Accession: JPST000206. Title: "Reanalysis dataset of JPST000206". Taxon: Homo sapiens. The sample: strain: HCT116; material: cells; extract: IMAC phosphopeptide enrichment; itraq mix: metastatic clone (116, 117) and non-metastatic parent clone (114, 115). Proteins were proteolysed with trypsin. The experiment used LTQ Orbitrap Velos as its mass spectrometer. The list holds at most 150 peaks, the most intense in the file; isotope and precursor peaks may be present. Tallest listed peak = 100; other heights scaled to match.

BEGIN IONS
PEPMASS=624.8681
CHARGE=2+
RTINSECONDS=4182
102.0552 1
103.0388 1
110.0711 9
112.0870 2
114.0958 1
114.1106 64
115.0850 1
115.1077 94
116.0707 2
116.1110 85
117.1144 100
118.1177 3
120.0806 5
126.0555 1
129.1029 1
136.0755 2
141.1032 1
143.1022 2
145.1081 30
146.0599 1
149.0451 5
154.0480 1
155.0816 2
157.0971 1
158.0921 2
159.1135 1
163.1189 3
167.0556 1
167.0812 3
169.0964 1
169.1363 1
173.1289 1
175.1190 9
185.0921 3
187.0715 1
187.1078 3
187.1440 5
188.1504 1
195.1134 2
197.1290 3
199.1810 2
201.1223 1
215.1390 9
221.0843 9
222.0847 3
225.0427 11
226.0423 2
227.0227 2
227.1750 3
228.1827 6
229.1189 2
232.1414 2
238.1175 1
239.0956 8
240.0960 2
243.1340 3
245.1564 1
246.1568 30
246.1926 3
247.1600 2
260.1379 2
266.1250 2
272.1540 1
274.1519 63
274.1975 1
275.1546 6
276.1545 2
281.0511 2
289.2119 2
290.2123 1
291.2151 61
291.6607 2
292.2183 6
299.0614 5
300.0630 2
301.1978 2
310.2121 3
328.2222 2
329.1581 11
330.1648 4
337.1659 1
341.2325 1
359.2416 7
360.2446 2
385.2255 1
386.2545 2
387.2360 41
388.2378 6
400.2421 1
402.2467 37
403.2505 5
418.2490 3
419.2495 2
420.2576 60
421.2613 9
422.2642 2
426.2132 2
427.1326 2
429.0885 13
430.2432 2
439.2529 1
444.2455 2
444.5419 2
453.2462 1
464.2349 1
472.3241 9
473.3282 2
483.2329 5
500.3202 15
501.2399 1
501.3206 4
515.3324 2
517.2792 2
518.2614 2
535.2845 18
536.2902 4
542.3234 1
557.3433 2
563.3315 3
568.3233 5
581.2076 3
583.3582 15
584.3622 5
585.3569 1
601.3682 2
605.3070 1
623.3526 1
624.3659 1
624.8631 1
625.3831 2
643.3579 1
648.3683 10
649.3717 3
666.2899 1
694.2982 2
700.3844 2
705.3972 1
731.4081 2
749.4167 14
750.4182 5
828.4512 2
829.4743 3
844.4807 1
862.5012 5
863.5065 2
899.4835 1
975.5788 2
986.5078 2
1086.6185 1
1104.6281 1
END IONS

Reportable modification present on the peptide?
Yes, specifically an iTRAQ 4-plex tag on the N-terminus and an iTRAQ 4-plex tag on K8.

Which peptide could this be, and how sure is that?
* [iTRAQ4plex]-ELLTLDEK[iTRAQ4plex]: 0.99

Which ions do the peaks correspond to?
102.0552 imm(E); 114.1106 reporter ion; 115.1077 reporter ion; 116.1110 reporter ion; 117.1144 reporter ion; 118.1177 reporter ion+i; 145.1081 tag ion; 187.1440 LT-28 internal; 188.1504 LT-28 internal+i; 197.1290 LT-18 internal; 199.1810 LL-28 internal; 201.1223 LD-28 internal; 215.1390 LT internal; 227.1750 LL internal; 229.1189 LD internal; 246.1568 a1; 247.1600 a1+i; 274.1519 b1; 275.1546 b1+i; 276.1545 b1+2i; 291.2151 y1; 292.2183 y1+i; 310.2121 LLT-18 internal; 328.2222 LLT internal; 330.1648 TLD internal; 359.2416 a2; 360.2446 a2+i; 387.2360 b2; 388.2378 b2+i; 402.2467 y2-18; 403.2505 y2-18+i; 420.2576 y2; 421.2613 y2+i; 422.2642 y2+2i; 472.3241 a3; 473.3282 a3+i; 500.3202 b3; 501.3206 b3+i; 517.2792 y3-18; 518.2614 y3-17; 535.2845 y3; 536.2902 y3+i; 583.3582 b4-18; 584.3622 b4-18+i; 585.3569 b4-18+2i; 601.3682 b4; 624.8631 precursor^2; 648.3683 y4; 649.3717 y4+i; 731.4081 y5-18; 749.4167 y5; 750.4182 y5+i; 829.4743 b6; 862.5012 y6; 863.5065 y6+i; 975.5788 y7

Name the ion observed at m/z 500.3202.
m/z 500.3202 is identified as b3, representing the first 3 residues (ELL), charge 1+.

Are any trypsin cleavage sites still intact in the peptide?
None were missed.

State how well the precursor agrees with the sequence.
Compared with the calculated m/z (624.8681), the error amounts to 0.0 ppm.